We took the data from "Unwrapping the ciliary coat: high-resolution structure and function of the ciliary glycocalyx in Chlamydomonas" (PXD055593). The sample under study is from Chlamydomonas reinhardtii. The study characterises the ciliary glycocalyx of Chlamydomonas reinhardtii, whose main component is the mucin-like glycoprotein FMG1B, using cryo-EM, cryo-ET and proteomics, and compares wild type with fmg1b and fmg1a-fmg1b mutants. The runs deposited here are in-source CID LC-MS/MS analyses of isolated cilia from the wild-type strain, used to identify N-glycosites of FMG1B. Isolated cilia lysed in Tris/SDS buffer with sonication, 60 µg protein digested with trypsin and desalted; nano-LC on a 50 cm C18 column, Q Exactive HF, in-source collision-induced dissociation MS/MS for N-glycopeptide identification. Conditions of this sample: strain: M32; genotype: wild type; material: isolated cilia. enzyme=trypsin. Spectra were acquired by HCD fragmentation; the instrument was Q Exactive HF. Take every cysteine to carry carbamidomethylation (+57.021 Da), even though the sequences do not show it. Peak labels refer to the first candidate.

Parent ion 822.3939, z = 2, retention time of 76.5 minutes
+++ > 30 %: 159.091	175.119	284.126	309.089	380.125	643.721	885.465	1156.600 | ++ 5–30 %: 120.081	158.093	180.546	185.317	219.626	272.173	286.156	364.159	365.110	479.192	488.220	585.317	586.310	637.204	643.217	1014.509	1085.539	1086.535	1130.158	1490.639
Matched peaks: 175.119 -> y_1 +R, 585.317 -> y_5, 885.465 -> y_8 +ATQ, 1014.509 -> y_9 +E, 1085.539 -> y_10 +A, 488.220 -> b_4, 158.093 -> y_1-17, 284.126 -> b_3-18, 286.156 -> internal VW, 159.091 -> W immonium, 1086.535 -> y_10 iso1
Peptide matches: {"DSVWAAEATQHATTR": "90%"}
Modified residues: none | Molecular formula: C69H106N22O25 | Calculated monoisotopic mass: 1642.7699 Da | Intensity explained: 48% | Backbone bonds with an ion: 6 of 14 | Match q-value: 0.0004 | Measured neutral mass: 1642.773 Da